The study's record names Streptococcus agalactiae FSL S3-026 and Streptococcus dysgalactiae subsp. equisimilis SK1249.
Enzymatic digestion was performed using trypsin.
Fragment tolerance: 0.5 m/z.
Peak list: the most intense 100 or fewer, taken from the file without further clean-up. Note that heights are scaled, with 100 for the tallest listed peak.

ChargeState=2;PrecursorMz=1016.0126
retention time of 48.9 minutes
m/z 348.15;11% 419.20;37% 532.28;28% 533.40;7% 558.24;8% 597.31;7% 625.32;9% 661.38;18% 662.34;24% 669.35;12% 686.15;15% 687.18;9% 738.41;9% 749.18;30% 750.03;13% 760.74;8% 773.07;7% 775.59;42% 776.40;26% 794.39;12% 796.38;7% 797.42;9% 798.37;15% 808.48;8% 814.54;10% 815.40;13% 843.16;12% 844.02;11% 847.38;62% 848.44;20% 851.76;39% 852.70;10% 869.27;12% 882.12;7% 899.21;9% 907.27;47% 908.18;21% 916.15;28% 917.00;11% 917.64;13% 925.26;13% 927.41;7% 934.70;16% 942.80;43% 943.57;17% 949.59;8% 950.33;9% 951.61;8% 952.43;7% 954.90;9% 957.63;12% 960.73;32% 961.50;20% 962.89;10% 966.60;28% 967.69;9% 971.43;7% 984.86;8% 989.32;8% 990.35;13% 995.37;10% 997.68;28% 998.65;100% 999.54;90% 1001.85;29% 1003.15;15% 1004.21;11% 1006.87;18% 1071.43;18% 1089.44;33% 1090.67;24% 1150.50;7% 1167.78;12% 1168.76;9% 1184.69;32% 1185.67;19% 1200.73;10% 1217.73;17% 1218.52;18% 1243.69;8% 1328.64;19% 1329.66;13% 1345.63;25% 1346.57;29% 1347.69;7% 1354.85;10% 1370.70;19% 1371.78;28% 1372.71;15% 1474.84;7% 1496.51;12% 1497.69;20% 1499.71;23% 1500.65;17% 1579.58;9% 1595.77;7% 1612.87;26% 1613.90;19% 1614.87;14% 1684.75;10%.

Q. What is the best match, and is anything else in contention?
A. VTENNKQQELWEIANSK (0.99)

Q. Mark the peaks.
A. 348.15 y3, 419.20 y4, 532.28 y5, 533.40 y5 isotope, 558.24 b5, 661.38 y6, 669.35 b6-NH3, 686.15 b6 or b11++, 794.39 y13++, 796.38 b7-H2O, 797.42 b7-NH3, 814.54 b7, 847.38 y7, 848.44 y7 isotope, 851.76 y14++, 916.15 y15++, 960.73 y8, 966.60 y16++, 1006.87 p-H2O++, 1071.43 b9, 1089.44 y9, 1184.69 b10, 1185.67 b10 isotope, 1217.73 y10, 1328.64 y11-NH3, 1329.66 y11-NH3 isotope, 1345.63 y11, 1370.70 b11, 1499.71 b12, 1500.65 b12 isotope, 1595.77 b13-NH3, 1612.87 b13, 1613.90 b13 isotope

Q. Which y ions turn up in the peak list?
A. y3, y4, y5, y6, y7, y8, y9, y10, y11, y13, y14, y15 and y16.

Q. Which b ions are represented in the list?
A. b5, b7, b9, b10, b11, b12 and b13.

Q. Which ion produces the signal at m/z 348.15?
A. The ion y3 gives the peak at m/z 348.15; it corresponds to the last 3 residues (NSK), charge 1+.